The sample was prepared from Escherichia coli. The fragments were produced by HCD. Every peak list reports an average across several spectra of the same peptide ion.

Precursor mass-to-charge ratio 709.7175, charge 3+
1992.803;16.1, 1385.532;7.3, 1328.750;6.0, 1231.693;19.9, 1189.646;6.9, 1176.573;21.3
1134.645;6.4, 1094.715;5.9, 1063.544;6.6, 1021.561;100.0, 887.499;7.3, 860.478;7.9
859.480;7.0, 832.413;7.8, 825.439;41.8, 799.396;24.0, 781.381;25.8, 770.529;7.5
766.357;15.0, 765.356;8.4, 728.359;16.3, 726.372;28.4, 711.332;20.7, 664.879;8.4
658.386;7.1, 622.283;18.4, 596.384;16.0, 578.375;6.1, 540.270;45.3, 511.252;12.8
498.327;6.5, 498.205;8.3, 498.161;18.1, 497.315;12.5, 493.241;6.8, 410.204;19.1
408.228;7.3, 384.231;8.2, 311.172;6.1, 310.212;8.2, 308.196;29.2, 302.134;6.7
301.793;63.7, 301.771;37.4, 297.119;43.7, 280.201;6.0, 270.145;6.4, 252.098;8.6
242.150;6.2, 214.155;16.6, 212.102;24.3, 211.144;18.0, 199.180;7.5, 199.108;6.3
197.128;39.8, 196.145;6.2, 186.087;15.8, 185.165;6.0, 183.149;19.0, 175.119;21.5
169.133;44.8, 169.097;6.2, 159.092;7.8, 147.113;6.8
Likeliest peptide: (+57.02)-QQLTEAAPPLPVVSVPHMR 0.99
PTMs: carbamidomethylation on the N-terminus
Molecular formula: C94H155N27O27S
Explained intensity: 60%
Fragment assignments:
- y1, 175.119
- y4, 540.270
- y6, 726.372
- y7, 825.439
- y9, 1021.561
- y10, 1134.645
- y11, 1231.693
- y12, 1328.750
- y12(2+), 664.879
- b1, 186.087
- b6, 728.359
- b7, 799.396
- b2-NH3, 297.119
- b3-NH3, 410.204
- b4-NH3, 511.252
- b6-NH3, 711.332
- b7-H2O, 781.381
- AP internal, 169.097
- PV-CO internal, 169.133
- PL-CO internal, 183.149
- PV internal, 197.128
- PL internal, 211.144
- QL-CO internal, 214.155
- QL internal, 242.150
- TEA internal, 302.134
- PPL internal, 308.196
- LPV internal, 310.212